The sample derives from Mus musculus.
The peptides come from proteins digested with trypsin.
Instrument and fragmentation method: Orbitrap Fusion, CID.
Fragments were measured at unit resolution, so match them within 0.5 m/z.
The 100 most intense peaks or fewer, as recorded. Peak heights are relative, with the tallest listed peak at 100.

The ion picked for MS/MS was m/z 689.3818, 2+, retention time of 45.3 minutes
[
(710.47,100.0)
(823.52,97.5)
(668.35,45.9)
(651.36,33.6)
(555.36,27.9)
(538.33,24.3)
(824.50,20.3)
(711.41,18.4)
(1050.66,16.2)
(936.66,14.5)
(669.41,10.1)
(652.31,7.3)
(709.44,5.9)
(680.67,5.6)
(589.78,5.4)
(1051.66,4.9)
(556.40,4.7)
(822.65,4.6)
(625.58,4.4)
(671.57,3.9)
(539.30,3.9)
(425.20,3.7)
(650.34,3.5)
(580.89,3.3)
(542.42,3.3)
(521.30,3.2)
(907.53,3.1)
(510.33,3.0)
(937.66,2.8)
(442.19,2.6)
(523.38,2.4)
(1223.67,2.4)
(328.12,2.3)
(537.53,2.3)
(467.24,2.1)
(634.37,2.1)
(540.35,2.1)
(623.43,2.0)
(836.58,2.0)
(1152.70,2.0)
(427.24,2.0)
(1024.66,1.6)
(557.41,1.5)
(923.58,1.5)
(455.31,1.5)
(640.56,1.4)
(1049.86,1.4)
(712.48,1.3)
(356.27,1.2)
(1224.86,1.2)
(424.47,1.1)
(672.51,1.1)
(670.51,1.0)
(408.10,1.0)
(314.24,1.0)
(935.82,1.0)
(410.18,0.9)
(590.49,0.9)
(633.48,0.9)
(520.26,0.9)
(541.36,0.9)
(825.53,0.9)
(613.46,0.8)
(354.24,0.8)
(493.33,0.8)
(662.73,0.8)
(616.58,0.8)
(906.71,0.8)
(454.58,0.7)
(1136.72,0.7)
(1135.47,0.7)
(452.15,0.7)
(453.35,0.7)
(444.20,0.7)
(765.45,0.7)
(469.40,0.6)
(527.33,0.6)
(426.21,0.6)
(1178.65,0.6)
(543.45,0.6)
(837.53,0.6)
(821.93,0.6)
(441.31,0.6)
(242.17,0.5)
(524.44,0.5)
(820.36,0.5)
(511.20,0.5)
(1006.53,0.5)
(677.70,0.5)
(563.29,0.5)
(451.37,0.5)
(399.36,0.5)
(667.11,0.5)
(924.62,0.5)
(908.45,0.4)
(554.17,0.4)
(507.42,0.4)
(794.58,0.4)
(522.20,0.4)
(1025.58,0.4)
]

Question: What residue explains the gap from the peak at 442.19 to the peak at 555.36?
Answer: Spacing 113.17 -> leucine or isoleucine (L/I), residue mass 113.08.

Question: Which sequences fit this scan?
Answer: GAAQNIIPASTGAAK[+8.0142]
Confidence: 99%
Close rivals: nothing close

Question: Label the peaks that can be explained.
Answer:
y6: 542.42
y8: 710.47
y9: 823.52
y10: 936.66
y11: 1050.66
y13²⁺: 625.58
b4: 328.12
b5: 442.19
b6: 555.36
b7: 668.35
b9: 836.58
b14: 1223.67
y12-H2O²⁺: 580.89
b5-NH3: 425.20
b6-NH3: 538.33
b7-H2O: 650.34
b7-NH3: 651.36
p-H2O²⁺: 680.67
b5-NH3+i: 426.21
b6-NH3+i: 539.30
y6+i: 543.45
b6+i: 556.40
b7-NH3+i: 652.31
b7+i: 669.41
y8+i: 711.41
y9+i: 824.50
b9+i: 837.53
y10+i: 937.66
y11+i: 1051.66
b14+i: 1224.86

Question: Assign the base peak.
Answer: The peak at m/z 710.47 comes from y8, that is, the last 8 residues (PASTGAAK), charge 1+.

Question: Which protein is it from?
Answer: Glyceraldehyde-3-phosphate dehydrogenase (Gapdh, P16858), residues 199 to 213; number of other genes with the same peptide: 5.